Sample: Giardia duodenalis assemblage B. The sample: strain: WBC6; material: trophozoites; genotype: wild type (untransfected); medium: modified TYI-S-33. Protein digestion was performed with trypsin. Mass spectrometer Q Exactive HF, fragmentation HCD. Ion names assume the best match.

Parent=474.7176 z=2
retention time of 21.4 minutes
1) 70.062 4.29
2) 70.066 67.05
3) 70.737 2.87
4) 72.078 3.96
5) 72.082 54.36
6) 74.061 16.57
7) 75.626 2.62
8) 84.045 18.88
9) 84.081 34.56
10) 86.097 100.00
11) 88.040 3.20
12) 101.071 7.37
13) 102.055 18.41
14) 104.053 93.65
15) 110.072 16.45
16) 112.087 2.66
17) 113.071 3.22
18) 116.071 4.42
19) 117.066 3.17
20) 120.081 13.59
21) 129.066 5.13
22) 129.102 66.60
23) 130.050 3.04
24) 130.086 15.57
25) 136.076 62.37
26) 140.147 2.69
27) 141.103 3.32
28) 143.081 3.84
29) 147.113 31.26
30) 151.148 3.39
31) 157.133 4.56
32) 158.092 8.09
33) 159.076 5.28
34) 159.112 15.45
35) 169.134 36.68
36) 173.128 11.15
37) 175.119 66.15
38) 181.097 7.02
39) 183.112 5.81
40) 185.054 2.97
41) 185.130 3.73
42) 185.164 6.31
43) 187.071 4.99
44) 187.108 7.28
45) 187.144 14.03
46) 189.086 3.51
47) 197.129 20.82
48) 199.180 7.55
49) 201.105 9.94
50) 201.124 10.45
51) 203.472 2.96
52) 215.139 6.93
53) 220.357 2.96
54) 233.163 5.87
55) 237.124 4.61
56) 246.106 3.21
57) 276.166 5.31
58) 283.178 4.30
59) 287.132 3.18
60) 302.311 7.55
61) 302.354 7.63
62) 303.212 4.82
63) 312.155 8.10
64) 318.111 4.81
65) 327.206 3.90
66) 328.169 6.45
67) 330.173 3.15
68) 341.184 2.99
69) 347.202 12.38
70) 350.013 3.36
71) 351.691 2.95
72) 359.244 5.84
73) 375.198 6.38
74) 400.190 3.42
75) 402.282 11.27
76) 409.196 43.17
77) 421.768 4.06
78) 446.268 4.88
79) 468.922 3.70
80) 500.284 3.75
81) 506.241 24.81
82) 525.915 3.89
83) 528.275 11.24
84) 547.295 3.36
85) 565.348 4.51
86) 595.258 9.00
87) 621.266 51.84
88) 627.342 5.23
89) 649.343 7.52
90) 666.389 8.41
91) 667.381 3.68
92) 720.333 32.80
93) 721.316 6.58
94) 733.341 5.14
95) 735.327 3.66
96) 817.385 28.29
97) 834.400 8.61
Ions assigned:
imm P 70.066
imm V 72.082
imm E-H2O 84.045
imm D 88.040
imm E 102.055
imm M 104.053
imm R-NH3 112.087
y1-NH3+ 158.092
y1+ 175.119
a2+ 201.105
y2-NH3+ 287.132
internal PVD 312.155
internal DMA 318.111
b3+ 328.169
y3+ 375.198
y7-H2O++ 400.190
y7++ 409.196
y4+ 506.241
y5+ 621.266
y6+ 720.333
y7+ 817.385
Call: MPVDMAER
ID confidence: 99%
PTMs: none
Elemental formula: C38H65N11O13S2
Precursor error: +0.2 ppm
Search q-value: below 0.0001
Protein: uracil phosphoribosyltransferase (QR46_3486, A0A132NR70)
Observed mass: 947.421 Da
Likely co-fragmented peptide: LREEVETYVKR/3 at m/z 474.60, with y2+ 303.212, y3+ 402.282, b4+ 528.275, y4+ 565.348, b5+ 627.342, y5+ 666.389